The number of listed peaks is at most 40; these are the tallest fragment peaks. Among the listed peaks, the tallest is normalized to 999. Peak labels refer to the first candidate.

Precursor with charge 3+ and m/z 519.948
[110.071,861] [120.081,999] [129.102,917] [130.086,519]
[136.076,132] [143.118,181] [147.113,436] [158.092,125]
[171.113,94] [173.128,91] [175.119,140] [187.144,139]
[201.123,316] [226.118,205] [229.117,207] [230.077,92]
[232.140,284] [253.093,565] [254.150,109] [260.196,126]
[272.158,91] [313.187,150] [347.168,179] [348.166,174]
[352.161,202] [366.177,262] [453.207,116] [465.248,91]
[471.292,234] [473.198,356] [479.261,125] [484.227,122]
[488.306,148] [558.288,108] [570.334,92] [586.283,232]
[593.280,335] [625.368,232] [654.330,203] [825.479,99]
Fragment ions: {"y1 +K": 147.11, "y2 +L": 260.20, "y3^2 +I": 187.14, "y4 +D": 488.31, "y5 +H": 625.37, "y5^2": 313.19, "y7 +TV": 825.48, "b2 +[+57.0215]-GD": 230.08, "b4 +KD": 473.20, "b5 +I": 586.28, "b10^2": 593.28, "y1-18": 129.10, "y1-17": 130.09, "a5": 558.29, "int. TV-28": 173.13, "int. TV": 201.12, "int. DI": 229.12, "int. HD": 253.09, "int. VHD": 352.16, "int. HDI": 366.18, "int. TVHD": 453.21, "int. VHDI": 465.25, "int. HDIL": 479.26, "H immonium": 110.07, "F immonium": 120.08}
Best hit: [+57.0215]-GDKDIFTVHDILK - 70%; alternatively something else - 30%

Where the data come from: The sample is from Escherichia coli. Digestion protease: trypsin. Instrument: Q Exactive; fragmentation: HCD.